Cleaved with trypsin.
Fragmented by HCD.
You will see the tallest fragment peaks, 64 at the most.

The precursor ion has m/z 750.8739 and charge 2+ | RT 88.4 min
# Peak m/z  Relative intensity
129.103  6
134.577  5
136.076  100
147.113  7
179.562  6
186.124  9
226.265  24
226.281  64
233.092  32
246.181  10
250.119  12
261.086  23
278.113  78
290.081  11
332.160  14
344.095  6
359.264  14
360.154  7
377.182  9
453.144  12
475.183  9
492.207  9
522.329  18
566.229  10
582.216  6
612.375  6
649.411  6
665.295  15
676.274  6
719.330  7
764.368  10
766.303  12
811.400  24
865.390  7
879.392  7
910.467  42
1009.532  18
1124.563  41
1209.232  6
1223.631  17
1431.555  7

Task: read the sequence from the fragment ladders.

Given a precursor m/z of 750.8739 and a charge of 2+, the neutral mass equals 1499.733 Da.

In the y series, reading runs from the C-terminus and begins at water plus a proton (19.018):
y1 147.113: +128.095 = K
y2 246.181: +99.068 = V
y3 359.264: +113.083 = L/I
y4 522.329: +163.065 = Y
y6 811.400: +289.071 = a mass that would fit C(+57.02) + E
y7 910.467: +99.067 = V
y8 1009.532: +99.065 = V
y9 1124.563: +115.031 = D
y10 1223.631: +99.068 = V
What remains between the final y ion and the whole peptide (MH+)? 277.11 = a mass that would fit N + Y

b-ion ladder, read starting at the N-terminus, from a single proton (1.007):
b2 278.113: +277.106 = a mass that would fit N + Y
b3 377.182: +99.069 = V
b4 492.207: +115.025 = D

Partial sequence: (277.106 Da)VDVV(289.071 Da)YLVK. L stands for leucine or isoleucine, which have the same mass.

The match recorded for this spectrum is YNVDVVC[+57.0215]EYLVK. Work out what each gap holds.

YN weighs 277.106, for the gap of 277.106.
C[+57.0215]E weighs 289.073, for the gap of 289.071.
The peptide's calculated mass is 1499.733 Da.

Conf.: secure, 99%
Fragment matches: 129.103: y1-H2O, 136.076: imm(Y), 147.113: y1, 246.181: y2, 250.119: a2, 261.086: b2-NH3, 278.113: b2, 290.081: internal C[+57.0215]E, 359.264: y3, 360.154: b3-NH3, 377.182: b3, 453.144: internal C[+57.0215]EY, 475.183: b4-NH3, 492.207: b4, 522.329: y4, 566.229: internal C[+57.0215]EYL, 811.400: y6, 910.467: y7, 1009.532: y8, 1124.563: y9, 1223.631: y10